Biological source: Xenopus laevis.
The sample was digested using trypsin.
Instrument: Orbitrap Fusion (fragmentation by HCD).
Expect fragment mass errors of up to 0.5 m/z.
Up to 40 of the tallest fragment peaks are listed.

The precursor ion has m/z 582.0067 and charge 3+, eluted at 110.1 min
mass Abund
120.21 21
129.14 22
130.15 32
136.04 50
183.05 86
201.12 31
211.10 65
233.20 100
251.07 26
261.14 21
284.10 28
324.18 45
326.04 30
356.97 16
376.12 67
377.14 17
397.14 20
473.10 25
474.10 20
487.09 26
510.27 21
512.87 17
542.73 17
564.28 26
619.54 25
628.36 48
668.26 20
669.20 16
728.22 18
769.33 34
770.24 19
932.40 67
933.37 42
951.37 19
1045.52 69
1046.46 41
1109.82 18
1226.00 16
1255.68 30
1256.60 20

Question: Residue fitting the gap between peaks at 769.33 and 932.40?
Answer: The interval measures 163.07 and matches tyrosine (Y), residue mass 163.06.

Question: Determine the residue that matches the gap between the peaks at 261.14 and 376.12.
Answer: The gap comes to 114.98. The residue that fits is aspartate (D), residue mass 115.03.

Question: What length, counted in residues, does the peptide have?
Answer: Its length is 15 residues.

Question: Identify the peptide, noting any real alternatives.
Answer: IFDIPILYTSALLHK, probability 99%

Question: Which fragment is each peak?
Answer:
120.21	Imm-F
136.04	Imm-Y
233.20	a2
261.14	b2
284.10	y2
376.12	b3
377.14	b3 isotope
397.14	y3
510.27	y4
564.28	y5-NH3
619.54	y11-H2O^2+
628.36	y11^2+
668.26	y6
769.33	y7
770.24	y7 isotope
932.40	y8
933.37	y8 isotope
1045.52	y9
1046.46	y9 isotope
1255.68	y11
1256.60	y11 isotope

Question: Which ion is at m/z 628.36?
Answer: m/z 628.36 = y11^2+; the last 11 residues (PILYTSALLHK), charge 2+.

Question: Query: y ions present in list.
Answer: y2, y3, y4, y6, y7, y8, y9 and y11.

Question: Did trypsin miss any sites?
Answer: No site was missed.

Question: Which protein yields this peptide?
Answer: Sperm-associated antigen 5 (spag5.L, A0A1L8HD59), residues 609 to 623.